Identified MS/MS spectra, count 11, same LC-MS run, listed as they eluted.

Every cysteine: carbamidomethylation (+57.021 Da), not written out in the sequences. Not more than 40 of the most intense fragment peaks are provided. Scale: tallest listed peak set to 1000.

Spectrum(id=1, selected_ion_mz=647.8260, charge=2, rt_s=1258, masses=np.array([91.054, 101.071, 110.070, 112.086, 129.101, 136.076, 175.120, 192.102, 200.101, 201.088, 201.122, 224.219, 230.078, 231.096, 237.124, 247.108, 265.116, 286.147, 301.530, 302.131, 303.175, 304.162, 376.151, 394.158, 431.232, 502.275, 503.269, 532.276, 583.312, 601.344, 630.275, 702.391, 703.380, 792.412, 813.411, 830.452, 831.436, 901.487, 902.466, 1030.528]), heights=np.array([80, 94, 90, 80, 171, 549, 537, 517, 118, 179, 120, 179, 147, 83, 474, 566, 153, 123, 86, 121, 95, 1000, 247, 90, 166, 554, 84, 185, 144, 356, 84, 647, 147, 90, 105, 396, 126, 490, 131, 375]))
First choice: YTEAQTVAQQR
Match probability: 99%
Interpreted peaks:
* 702.391 = y6
* 247.108 = b2-H2O
* 502.275 = y4
* 136.076 = immonium Y
* 175.120 = y1
* 901.487 = y8
* 237.124 = a2
* 830.452 = y7
* 1030.528 = y9
* 601.344 = y5
* 376.151 = b3-H2O
* 201.088 = internal-EA
* 431.232 = y3
* 265.116 = b2
* 286.147 = y2-NH3
* 201.122 = internal-TV
* 303.175 = y2
* 101.071 = immonium Q
* 394.158 = b3
* 231.096 = internal-TE
* 112.086 = immonium R-NH3

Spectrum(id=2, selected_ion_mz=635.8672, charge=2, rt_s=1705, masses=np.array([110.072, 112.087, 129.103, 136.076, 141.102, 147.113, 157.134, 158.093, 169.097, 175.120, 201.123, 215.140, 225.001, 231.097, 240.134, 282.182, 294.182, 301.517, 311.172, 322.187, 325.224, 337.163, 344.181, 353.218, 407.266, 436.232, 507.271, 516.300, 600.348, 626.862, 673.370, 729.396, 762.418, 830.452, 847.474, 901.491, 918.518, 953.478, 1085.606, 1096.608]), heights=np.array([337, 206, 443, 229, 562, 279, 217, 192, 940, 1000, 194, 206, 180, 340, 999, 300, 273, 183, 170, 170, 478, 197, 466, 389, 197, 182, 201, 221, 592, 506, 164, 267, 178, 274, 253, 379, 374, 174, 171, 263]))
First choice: APAIATGLASSRR
Match probability: 99%
Interpreted peaks:
* 175.120 = y1
* 240.134 = b3
* 169.097 = b2
* 600.348 = y12²⁺
* 141.102 = a2
* 626.862 = p-H2O²⁺
* 325.224 = a4
* 353.218 = b4
* 901.491 = y9-NH3
* 918.518 = y9
* 282.182 = internal-PAI
* 830.452 = y8-NH3
* 729.396 = y7-NH3
* 1096.608 = b12
* 847.474 = y8
* 516.300 = y10²⁺
* 112.087 = immonium R-NH3
* 158.093 = y1-NH3
* 1085.606 = y11-NH3

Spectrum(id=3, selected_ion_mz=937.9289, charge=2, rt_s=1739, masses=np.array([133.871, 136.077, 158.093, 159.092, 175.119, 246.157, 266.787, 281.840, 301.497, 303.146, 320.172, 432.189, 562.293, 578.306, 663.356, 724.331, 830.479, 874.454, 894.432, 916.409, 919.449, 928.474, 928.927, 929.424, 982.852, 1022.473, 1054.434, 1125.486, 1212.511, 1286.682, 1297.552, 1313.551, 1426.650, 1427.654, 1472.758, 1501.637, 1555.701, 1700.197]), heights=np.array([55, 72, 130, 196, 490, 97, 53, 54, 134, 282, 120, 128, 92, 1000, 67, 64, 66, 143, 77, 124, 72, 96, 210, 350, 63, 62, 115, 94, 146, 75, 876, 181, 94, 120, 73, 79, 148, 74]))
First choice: YRELTSASNCDGFQAR
Match probability: 99%
Interpreted peaks:
* 578.306 = y5
* 1297.552 = b11
* 175.119 = y1
* 929.424 = p-NH3²⁺
* 303.146 = b2-NH3
* 928.927 = p-H2O²⁺
* 1313.551 = y12
* 1555.701 = y14
* 1212.511 = y11
* 158.093 = y1-NH3
* 432.189 = b3-NH3
* 1427.654 = y13 isotope
* 320.172 = b2
* 1054.434 = y9
* 246.157 = y2
* 1426.650 = y13
* 1125.486 = y10
* 562.293 = b4
* 1501.637 = b13
* 136.077 = immonium Y
* 663.356 = b5
* 1022.473 = b9

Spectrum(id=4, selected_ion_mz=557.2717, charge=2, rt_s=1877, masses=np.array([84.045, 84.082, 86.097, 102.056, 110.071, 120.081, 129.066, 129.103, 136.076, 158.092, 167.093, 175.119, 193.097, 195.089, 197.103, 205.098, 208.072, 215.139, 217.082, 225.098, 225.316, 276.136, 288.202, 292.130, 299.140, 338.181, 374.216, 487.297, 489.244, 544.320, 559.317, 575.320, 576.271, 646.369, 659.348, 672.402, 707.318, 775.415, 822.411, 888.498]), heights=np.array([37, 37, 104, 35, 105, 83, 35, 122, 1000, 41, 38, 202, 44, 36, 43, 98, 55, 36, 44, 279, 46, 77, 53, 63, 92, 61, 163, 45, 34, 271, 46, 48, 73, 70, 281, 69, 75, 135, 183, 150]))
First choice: AGYYDGIGAAR
Match probability: 99%
Interpreted peaks:
* 136.076 = immonium Y
* 659.348 = y7
* 544.320 = y6
* 175.119 = y1
* 822.411 = y8
* 374.216 = y4
* 86.097 = immonium L/I
* 292.130 = b3
* 487.297 = y5
* 158.092 = y1-NH3
* 129.066 = b2
Probable co-eluting peptide: SHLEAMAVVR/2 at m/z 556.80, with b2 225.098, b3 338.181, y6 646.369, y7 775.415, y8 888.498

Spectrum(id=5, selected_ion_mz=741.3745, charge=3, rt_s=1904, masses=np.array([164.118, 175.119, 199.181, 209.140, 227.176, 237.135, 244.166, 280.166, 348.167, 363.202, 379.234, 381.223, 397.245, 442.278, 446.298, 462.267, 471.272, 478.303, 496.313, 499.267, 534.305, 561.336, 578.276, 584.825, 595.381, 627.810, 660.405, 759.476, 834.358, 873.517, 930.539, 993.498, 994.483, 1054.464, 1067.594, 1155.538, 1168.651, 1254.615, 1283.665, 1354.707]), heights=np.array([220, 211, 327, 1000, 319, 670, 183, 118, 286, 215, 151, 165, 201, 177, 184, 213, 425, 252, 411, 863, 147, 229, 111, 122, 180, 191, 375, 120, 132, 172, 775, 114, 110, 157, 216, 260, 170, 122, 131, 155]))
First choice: HVETQCLADTHGNVVVVSTR
Match probability: 99%
Interpreted peaks:
* 209.140 = a2
* 930.539 = y9
* 237.135 = b2
* 660.405 = y6
* 348.167 = b3-H2O
* 561.336 = y5
* 1067.594 = y10
* 363.202 = y3
* 462.267 = y4
* 175.119 = y1
* 873.517 = y8
* 1168.651 = y11
* 1054.464 = b9
* 1354.707 = y13
* 534.305 = y10²⁺
* 1283.665 = y12
* 584.825 = y11²⁺
* 759.476 = y7
* 993.498 = y18²⁺

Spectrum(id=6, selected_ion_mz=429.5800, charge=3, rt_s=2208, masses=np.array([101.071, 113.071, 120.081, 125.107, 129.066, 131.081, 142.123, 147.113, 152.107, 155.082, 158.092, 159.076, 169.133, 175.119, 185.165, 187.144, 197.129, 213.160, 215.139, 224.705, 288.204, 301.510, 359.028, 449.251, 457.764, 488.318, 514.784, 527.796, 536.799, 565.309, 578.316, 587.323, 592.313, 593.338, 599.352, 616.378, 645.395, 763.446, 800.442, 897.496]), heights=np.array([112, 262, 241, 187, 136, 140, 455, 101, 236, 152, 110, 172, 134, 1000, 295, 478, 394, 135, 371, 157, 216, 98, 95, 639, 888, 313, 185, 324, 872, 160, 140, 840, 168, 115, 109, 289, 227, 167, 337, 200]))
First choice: LTGTPPLRFER
Match probability: 90%
Interpreted peaks:
* 175.119 = y1
* 457.764 = y7²⁺
* 536.799 = y9²⁺
* 587.323 = y10²⁺
* 449.251 = y7-NH3²⁺
* 187.144 = a2
* 197.129 = b2-H2O
* 215.139 = b2
* 800.442 = y6-NH3
* 527.796 = y9-H2O²⁺
* 120.081 = immonium F
* 897.496 = y7-NH3
* 159.076 = internal-TG
* 131.081 = internal-TG-CO
* 578.316 = y10-H2O²⁺
* 158.092 = y1-NH3

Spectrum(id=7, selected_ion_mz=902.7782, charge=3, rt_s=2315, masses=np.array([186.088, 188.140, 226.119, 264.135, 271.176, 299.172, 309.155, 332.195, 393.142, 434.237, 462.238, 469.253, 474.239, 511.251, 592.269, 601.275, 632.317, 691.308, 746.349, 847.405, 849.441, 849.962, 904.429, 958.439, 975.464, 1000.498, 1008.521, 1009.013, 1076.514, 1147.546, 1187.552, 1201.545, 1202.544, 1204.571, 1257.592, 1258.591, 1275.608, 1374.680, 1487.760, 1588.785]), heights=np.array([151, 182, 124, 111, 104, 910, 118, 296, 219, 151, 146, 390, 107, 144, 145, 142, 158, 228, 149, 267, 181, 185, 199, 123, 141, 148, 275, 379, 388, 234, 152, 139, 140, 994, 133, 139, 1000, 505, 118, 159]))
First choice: LGQYGGDPAGTTTLVAGATQTNYHGQK
Match probability: 99%
Interpreted peaks:
* 1275.608 = y12
* 1204.571 = y11
* 299.172 = b3
* 1374.680 = y13
* 469.253 = y4
* 1076.514 = y9
* 332.195 = y3
* 1008.521 = y20²⁺
* 847.405 = y7
* 1147.546 = y10
* 691.308 = b7
* 393.142 = internal-YGGD
* 632.317 = y5
* 1187.552 = y11-NH3
* 434.237 = a4
* 186.088 = internal-GQ
* 746.349 = y6
* 462.238 = b4
* 975.464 = y8
* 1202.544 = b13-NH3
* 1258.591 = y12-NH3
* 1201.545 = b13-H2O
* 1257.592 = y12-H2O
* 226.119 = internal-PAG
* 958.439 = y8-NH3
* 1487.760 = y14
* 271.176 = a3

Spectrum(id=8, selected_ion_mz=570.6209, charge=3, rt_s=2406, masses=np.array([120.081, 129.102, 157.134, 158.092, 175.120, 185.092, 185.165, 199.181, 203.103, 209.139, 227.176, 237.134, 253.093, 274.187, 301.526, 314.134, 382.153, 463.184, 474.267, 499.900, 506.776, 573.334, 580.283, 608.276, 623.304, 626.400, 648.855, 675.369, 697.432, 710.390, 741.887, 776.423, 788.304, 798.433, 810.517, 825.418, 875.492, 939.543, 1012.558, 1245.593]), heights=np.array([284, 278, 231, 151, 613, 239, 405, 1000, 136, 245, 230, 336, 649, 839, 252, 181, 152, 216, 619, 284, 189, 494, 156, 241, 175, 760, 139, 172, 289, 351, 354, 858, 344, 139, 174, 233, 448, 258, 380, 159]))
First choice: LVHDFCLDHVAEVR
Match probability: 99%
Interpreted peaks:
* 274.187 = y2
* 474.267 = y4
* 175.120 = y1
* 573.334 = y5
* 185.165 = a2
* 710.390 = y6
* 120.081 = immonium F
* 499.900 = y12³⁺
* 825.418 = y7
* 623.304 = y10²⁺
* 1245.593 = y10
* 158.092 = y1-NH3

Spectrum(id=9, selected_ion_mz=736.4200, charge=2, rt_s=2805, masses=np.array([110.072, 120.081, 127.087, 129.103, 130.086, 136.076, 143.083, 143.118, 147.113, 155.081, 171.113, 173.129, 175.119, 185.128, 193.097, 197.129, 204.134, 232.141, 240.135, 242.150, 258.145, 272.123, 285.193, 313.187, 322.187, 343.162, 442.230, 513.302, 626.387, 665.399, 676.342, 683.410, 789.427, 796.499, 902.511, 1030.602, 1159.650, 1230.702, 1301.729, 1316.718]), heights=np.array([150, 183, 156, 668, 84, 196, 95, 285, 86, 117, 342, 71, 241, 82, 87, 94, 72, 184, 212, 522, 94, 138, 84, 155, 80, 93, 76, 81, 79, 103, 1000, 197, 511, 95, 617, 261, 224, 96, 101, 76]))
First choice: AVAAEKLLPAFEGR
Match probability: 99%
Interpreted peaks:
* 676.342 = y6
* 902.511 = y8
* 242.150 = b3
* 789.427 = y7
* 171.113 = b2
* 143.118 = a2
* 1030.602 = y9
* 175.119 = y1
* 1159.650 = y10
* 240.135 = internal-EK-H2O
* 683.410 = b7
* 232.141 = y2
* 120.081 = immonium F
* 313.187 = b4
* 272.123 = internal-AAE
* 665.399 = b7-H2O
* 1301.729 = y12
* 143.083 = internal-AA
* 796.499 = b8
* 258.145 = internal-EK
* 285.193 = a4
* 442.230 = b5

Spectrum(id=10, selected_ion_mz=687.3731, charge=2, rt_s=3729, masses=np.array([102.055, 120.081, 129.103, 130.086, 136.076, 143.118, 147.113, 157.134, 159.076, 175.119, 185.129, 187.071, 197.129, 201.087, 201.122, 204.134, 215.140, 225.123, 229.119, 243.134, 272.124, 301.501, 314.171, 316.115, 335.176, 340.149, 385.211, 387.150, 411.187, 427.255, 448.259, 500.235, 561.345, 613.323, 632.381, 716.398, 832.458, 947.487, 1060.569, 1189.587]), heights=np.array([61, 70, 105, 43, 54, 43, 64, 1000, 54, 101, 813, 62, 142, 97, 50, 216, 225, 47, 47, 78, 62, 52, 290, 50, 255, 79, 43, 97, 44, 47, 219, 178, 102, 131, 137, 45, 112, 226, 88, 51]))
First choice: ALEIDAEALLMGK
Match probability: 99%
Interpreted peaks:
* 157.134 = a2
* 185.129 = b2
* 314.171 = b3
* 335.176 = y3
* 947.487 = y9
* 215.140 = internal-LE-CO
* 448.259 = y4
* 204.134 = y2
* 632.381 = y6
* 613.323 = b6
* 832.458 = y8
* 129.103 = y1-H2O
* 561.345 = y5
* 201.087 = internal-AE
* 387.150 = internal-DAEA
* 1060.569 = y10
* 243.134 = internal-LE
* 147.113 = y1
* 187.071 = internal-DA
* 272.124 = internal-AEA
* 102.055 = immonium E
* 159.076 = internal-DA-CO
* 201.122 = internal-ID-CO
* 316.115 = internal-DAE
* 225.123 = internal-LE-H2O
* 229.119 = internal-ID
* 427.255 = b4
* 130.086 = y1-NH3
* 385.211 = internal-AEAL

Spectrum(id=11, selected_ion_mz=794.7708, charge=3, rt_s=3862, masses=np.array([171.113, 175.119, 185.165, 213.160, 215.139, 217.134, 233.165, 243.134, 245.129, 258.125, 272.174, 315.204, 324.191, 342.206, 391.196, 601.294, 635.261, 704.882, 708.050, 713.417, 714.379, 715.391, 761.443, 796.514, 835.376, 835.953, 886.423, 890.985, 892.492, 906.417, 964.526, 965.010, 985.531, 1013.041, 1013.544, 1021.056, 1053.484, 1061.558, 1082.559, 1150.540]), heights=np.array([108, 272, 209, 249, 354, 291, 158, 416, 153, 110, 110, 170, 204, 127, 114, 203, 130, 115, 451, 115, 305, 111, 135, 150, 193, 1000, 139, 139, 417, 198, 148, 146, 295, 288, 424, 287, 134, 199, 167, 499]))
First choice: ELVAWLPTQLGLGAGDRVAYPR
Match probability: 90%
Interpreted peaks:
* 835.953 = y16²⁺
* 892.492 = y17²⁺
* 243.134 = b2
* 215.139 = a2
* 985.531 = y18²⁺
* 1021.056 = y19²⁺
* 175.119 = y1
* 213.160 = internal-LV
* 185.165 = internal-LV-CO
* 324.191 = b3-H2O
* 1061.558 = y10
* 245.129 = y4-NH3²⁺
* 761.443 = y6
* 342.206 = b3
* 258.125 = internal-AW
* 272.174 = y2
* 171.113 = internal-VA

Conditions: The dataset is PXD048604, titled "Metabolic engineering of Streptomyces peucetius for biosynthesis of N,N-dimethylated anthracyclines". Sample species: Streptomyces peucetius subsp. caesius. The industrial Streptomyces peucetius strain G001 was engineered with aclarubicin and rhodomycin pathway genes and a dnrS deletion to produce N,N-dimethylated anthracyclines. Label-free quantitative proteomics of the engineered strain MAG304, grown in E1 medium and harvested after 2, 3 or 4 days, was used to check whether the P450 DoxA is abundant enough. enzyme=trypsin. Run on Q Exactive HF, fragmented with HCD.